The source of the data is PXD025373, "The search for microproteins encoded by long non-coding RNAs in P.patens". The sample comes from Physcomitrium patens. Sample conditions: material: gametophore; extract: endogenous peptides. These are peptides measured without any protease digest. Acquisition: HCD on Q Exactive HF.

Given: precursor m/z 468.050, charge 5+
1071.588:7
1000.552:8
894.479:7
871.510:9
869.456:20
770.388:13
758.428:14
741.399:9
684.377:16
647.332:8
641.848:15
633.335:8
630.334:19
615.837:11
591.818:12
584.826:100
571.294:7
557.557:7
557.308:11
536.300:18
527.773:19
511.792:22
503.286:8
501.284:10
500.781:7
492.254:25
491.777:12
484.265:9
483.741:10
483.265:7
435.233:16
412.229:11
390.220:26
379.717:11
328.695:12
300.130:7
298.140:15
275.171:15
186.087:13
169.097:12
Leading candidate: VNNRSIGQNANPAELKFAHKQ
ID confidence: 0.99
Mods: none
Calculated mass: 2335.2145 Da
Bond coverage: 16 of 20
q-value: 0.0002
Source protein: Photosystem I reaction center subunit II, chloroplastic (LOC112293225, A9REG3)
Organism: Physcomitrium patens
Neutral mass: 2335.214 Da
Order taken from the database: V1-R4, K20-Q21
Fragment matches:
584.826  y10++
390.220  y10+++
492.254  b9++
869.456  b8
630.334  y5
527.773  b10++
536.300  y9++
435.233  b8++
684.377  b6
298.140  int. PAE
275.171  y2
641.848  y11++
758.428  y6
186.087  int. GQ
169.097  int. PA
491.777  y8-H2O++
412.229  y3
379.717  y6++
483.741  b9-NH3++
484.265  b4
741.399  b7
871.510  y7
1000.552  y8
633.335  y11-NH3++
483.265  y4
300.130  int. GQN
571.294  b5
500.781  y8++
1071.588  y9